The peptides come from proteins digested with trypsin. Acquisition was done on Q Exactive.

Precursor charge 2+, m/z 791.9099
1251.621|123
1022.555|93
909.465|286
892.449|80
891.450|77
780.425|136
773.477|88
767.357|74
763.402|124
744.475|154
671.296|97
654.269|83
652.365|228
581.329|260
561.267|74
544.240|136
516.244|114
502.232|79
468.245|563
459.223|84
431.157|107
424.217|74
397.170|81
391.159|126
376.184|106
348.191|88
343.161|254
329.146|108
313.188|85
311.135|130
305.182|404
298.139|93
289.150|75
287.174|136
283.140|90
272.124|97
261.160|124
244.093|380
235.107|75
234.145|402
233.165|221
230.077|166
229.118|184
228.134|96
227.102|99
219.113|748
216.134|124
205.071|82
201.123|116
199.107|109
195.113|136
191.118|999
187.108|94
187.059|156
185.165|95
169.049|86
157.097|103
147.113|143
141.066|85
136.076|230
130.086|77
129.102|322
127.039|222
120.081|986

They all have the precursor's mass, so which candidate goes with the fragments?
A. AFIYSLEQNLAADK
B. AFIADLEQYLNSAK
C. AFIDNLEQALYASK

Answer C: AFIDNLEQALYASK. How many b and y ions match? 3 for A, 4 for B and 12 for C.

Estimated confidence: 0.99
Matched peaks:
- y1 +K, 147.113
- y2 +S, 234.145
- y3 +A, 305.182
- y4 +Y, 468.245
- y5 +L, 581.329
- y6 +A, 652.365
- y7 +Q, 780.425
- y8 +E, 909.465
- y9 +L, 1022.555
- y11 +DN, 1251.621
- b2 +AF, 219.113
- b5 +IDN, 561.267
- y1-H2O, 129.102
- y1-NH3, 130.086
- y2-H2O, 216.134
- y3-H2O, 287.174
- y7-NH3, 763.402
- y8-H2O, 891.450
- y8-NH3, 892.449
- b5-NH3, 544.240
- a2, 191.118
- int(ID-CO), 201.123
- int(NL), 228.134
- int(ID), 229.118
- int(DN), 230.077
- int(FI-CO), 233.165
- int(YA), 235.107
- int(FI), 261.160
- int(EQA-H2O), 311.135
- int(QAL), 313.188
- int(EQA), 329.146
- int(IDN), 343.161
- int(ALY), 348.191
- int(FID), 376.184
- immonium F, 120.081
- immonium Y, 136.076